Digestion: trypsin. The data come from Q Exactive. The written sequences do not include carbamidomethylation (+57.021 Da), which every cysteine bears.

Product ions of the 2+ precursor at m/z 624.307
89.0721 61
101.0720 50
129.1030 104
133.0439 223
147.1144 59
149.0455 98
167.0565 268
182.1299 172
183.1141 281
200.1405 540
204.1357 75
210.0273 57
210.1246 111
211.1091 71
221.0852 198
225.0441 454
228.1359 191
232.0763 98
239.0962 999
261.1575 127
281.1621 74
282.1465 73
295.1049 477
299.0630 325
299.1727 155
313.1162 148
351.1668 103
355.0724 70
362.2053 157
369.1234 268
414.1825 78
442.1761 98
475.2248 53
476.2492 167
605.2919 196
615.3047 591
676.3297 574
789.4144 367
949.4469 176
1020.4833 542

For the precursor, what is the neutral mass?
1246.599 Da, which is the difference m/z − 1.00728 multiplied by 2.

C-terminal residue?
Residue: lysine (K).

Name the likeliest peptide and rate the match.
{"QVACLAENTGGK": "confident, 99%"}

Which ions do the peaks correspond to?
parent-H2O^2 615.3047
y7 676.3297
y10 1020.4833
a2 200.1405
y8 789.4144
immonium C(cam) 133.0439
y6 605.2919
b2 228.1359
y9 949.4469
y5 476.2492
y4 362.2053
b3 299.1727
y3 261.1575
b2-H2O 210.1246
y1-H2O 129.1030
int AC 232.0763
b4-NH3 442.1761
y2 204.1357
b3-H2O 281.1621
b3-NH3 282.1465
b2-NH3 211.1091
y1 147.1144
y9^2 475.2248
a1 101.0720